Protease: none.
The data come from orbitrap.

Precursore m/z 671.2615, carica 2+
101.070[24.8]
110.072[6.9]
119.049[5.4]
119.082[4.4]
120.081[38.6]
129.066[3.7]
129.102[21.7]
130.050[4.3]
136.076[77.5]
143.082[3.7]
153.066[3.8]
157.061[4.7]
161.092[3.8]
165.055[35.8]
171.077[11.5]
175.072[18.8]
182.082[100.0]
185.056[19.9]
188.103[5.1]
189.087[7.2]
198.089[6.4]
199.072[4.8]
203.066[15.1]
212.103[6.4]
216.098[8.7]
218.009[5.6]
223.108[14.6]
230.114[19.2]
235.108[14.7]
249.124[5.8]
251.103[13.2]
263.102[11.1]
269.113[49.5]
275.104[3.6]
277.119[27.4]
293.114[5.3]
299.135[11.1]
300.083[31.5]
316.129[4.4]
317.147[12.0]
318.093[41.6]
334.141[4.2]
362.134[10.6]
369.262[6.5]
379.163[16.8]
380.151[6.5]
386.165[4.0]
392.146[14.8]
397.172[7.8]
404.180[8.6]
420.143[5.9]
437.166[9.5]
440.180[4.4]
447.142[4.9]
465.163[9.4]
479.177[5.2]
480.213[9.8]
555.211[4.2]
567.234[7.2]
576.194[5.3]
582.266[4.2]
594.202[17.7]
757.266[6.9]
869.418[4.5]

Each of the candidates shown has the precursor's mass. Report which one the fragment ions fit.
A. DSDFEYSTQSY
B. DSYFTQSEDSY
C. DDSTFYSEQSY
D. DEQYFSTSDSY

DSDFEYSTQSY (A). Matched b and y ions by option: 8 for A, 3 for B, 4 for C and 2 for D.

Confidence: confident, 99%
Marked peaks: 101.07 is immonium Q; 120.08 is immonium F; 136.08 is immonium Y; 161.09 is int. ST-CO; 171.08 is int. ST-H2O; 175.07 is a2; 182.08 is y1; 185.06 is b2-H2O; 188.10 is int. QS-CO; 189.09 is int. ST; 198.09 is int. QS-H2O; 203.07 is b2; 212.10 is int. TQ-H2O; 216.10 is int. QS; 230.11 is int. TQ; 235.11 is int. DF-CO; 249.12 is int. FE-CO; 251.10 is y2-H2O; 263.10 is int. DF; 269.11 is y2; 275.10 is int. EY-H2O; 277.12 is int. FE; 293.11 is int. EY; 299.14 is int. STQ-H2O; 300.08 is b3-H2O; 317.15 is int. STQ; 318.09 is b3; 379.16 is y3-H2O; 392.15 is int. DFE; 397.17 is y3; 404.18 is int. STQS; 437.17 is a4; 440.18 is int. FEY; 465.16 is b4; 479.18 is int. SDFE; 480.21 is y4-H2O; 555.21 is int. DFEY; 576.19 is b5-H2O; 594.20 is b5; 757.27 is b6